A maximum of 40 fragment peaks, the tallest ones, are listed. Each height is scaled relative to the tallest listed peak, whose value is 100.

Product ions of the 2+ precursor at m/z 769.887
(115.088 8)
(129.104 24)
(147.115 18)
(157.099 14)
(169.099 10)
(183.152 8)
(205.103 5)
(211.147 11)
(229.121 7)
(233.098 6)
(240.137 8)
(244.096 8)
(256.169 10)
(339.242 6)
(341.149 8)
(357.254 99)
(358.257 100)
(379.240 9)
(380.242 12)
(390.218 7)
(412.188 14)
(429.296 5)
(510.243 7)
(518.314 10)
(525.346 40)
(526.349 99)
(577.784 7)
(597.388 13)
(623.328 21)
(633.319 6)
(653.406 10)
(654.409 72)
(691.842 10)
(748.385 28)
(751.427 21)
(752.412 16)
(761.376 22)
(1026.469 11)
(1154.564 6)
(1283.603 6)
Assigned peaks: 147.115 is y1 +K; 390.218 is y3 +GW; 518.314 is y4 +K; 1026.469 is y8; 1154.564 is y9 +K; 577.784 is y9²⁺; 1283.603 is y10 +E; 691.842 is y11²⁺ +V; 157.099 is b1 +(carb)-L; 256.169 is b2 +V; 129.104 is a1; 761.376 is parent-NH3²⁺
Sequence: (carb)-LVEKDYDDKGWK
Confidence in the match: probable, 85%
Close rivals: something unlisted (unlikely, 15%)
PTMs: carbamylation on the N-terminus | Molecular formula: C69H103N17O23 | Calculated mass: 1537.7413 Da | Explained intensity: 18% | Source protein: Extracellular electron transfer flavoprotein PplA (pplA, A0AAW9K6Z1) | Residues: 71-82 | Species: Carnobacterium maltaromaticum | Order not fixed by the main ion series: D5-D8, G10-W11

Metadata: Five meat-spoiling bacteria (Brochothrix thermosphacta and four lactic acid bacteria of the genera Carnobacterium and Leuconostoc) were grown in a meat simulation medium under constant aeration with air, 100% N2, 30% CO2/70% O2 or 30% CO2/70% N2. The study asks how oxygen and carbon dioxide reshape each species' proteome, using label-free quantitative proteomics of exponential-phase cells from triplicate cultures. Digestion of the proteins employed trypsin. The instrument was Q Exactive HF-X, and the fragmentation method was HCD.